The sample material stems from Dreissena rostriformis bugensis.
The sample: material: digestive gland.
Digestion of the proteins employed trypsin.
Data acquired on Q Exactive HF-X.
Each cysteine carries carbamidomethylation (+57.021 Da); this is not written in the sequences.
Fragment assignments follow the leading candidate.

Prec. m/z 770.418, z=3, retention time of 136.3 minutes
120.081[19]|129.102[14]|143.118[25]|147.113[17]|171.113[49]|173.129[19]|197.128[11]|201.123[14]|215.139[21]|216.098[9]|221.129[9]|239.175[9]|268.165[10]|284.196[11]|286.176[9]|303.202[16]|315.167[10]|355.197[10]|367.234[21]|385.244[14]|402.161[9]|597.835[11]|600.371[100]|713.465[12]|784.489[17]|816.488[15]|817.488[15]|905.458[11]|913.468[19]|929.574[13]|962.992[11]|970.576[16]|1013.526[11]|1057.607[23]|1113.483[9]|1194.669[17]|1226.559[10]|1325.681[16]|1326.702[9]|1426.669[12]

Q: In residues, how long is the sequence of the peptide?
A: The peptide is 22 residues long.

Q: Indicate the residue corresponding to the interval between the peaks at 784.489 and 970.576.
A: Gap: 186.087 | Match: tryptophan (W) | Residue mass: 186.079

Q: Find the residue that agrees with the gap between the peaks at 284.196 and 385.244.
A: Gap of 101.048 observed, consistent with residue mass 101.048 for threonine (T).

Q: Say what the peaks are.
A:
y1 +K	147.113
y3 +GV	303.202
y6 +PSL	600.371
y8 +AI	784.489
y9 +W	970.576
y10 +S	1057.607
y11 +H	1194.669
y11 2+	597.835
y17 2+	913.468
y18 2+ +V	962.992
y19 2+ +T	1013.526
b2 +VA	171.113
b3 +I	284.196
b4 +T	385.244
y1-H2O	129.102
y3-NH3	286.176
b4-H2O	367.234
a2	143.118
int. TV-CO	173.129
int. IT-H2O	197.128
int. TV	201.123
int. IT	215.139
int. NT	216.098
int. TVN	315.167
int. PSLG	355.197
int. NTAD	402.161

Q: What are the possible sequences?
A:
1. VAITVNTADVMHSWAIPSLGVK [0.99]

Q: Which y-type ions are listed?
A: y1, y3, y6, y8, y9, y10, y11, y17, y18 and y19.

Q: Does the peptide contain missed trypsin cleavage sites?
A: No site was missed.

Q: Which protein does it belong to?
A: Cytochrome c oxidase subunit 2 (COX2, A0A1P8NLX1, Dreissena polymorpha), residues 214 to 235.

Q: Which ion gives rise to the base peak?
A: The peak at m/z 600.371 is assigned to y6, which represents the last 6 residues (PSLGVK), charge 1+.